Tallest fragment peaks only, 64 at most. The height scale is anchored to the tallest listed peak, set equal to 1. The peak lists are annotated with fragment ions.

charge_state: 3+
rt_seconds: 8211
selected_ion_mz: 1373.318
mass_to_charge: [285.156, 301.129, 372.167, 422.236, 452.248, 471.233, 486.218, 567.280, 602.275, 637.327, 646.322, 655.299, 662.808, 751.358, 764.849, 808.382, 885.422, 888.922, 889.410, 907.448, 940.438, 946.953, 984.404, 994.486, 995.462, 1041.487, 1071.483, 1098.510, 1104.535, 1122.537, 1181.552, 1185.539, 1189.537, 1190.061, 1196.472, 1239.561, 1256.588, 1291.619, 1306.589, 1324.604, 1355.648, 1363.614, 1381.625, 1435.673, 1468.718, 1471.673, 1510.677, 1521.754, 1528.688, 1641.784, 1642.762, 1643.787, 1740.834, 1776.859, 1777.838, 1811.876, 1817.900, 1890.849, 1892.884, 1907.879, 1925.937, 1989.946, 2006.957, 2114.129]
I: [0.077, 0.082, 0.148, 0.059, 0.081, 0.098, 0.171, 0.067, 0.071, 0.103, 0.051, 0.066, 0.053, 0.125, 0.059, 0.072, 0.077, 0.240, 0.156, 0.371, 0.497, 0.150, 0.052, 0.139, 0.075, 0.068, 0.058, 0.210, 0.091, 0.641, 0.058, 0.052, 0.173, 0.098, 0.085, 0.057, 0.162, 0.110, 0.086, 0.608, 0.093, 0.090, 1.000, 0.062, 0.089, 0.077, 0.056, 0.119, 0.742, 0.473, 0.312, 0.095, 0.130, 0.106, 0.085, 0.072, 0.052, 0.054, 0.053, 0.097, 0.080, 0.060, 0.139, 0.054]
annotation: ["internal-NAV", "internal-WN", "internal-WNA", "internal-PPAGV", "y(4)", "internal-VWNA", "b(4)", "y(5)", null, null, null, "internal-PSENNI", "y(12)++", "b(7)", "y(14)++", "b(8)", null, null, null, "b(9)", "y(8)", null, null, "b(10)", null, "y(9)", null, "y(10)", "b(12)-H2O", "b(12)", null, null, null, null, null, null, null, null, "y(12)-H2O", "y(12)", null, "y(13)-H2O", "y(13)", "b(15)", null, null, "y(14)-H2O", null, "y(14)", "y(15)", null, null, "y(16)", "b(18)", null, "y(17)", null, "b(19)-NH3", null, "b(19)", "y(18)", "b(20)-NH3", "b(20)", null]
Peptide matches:
- LQEDPPAGVSGAPSENNIMVWNAVIFGPEGTPFEDGTFK (almost certain)
Modified residues: none
Molecular formula: C185H273N45O60S
Calculated mass: 4116.9415 Da
Share of listed intensity explained: 71%
Backbone bonds with an ion: 22 of 38
Protein: E2 ubiquitin-conjugating enzyme (Ube2a, A0A8C2QEH8)
Organism: Cricetulus griseus
Observed mass: 4116.932 Da

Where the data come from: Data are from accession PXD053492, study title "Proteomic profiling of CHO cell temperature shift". Organism of origin: Cricetulus griseus. Sample details: strain: CHO-K1 (monoclonal antibody producing); material: cells; medium: SFM-II; treatment: temperature shift to 31 °C. The peptides come from proteins digested with trypsin. Data were collected with HCD fragmentation on Orbitrap Eclipse.